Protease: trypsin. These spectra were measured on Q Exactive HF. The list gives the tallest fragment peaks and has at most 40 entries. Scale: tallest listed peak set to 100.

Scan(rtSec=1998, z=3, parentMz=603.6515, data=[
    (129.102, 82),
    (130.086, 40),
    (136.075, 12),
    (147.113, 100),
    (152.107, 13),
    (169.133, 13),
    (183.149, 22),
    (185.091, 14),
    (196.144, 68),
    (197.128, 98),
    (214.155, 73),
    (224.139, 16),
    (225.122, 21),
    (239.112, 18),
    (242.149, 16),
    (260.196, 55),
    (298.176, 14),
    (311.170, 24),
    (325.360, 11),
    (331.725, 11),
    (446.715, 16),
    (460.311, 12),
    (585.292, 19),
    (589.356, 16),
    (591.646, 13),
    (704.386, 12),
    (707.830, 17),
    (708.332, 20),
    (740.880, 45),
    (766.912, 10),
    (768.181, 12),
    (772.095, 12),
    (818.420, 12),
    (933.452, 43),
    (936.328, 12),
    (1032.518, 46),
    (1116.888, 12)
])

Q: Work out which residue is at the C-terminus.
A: Residue: lysine (K).

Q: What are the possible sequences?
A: QLSPLTHVDNDETVIK
Est. probability: 0.99
Close rivals: nothing close

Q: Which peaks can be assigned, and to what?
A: 129.102 (y(1)-18), 130.086 (y(1)-17), 147.113 (y(1)), 185.091 (internal-SP), 214.155 (a(2)), 224.139 (b(2)-18), 225.122 (b(2)-17), 239.112 (internal-TH), 242.149 (b(2)), 260.196 (y(2)), 298.176 (internal-LSP), 311.170 (b(3)-18), 460.311 (y(4)), 585.292 (y(10)^2), 589.356 (y(5)), 704.386 (y(6)), 740.880 (y(13)^2), 818.420 (y(7)), 933.452 (y(8)), 1032.518 (y(9))

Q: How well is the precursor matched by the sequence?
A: The deviation from the calculated m/z of 603.6511 is +0.6 ppm.

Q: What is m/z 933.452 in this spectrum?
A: m/z 933.452, ion y(8), the last 8 residues (DNDETVIK), charge 1+.

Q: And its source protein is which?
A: Peroxisome assembly protein 22, putative (PF3D7_1147900, Q8IHP2), residues 157 to 172.

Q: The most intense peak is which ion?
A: Identity of m/z 147.113: y(1) - the last residue (K), charge 1+.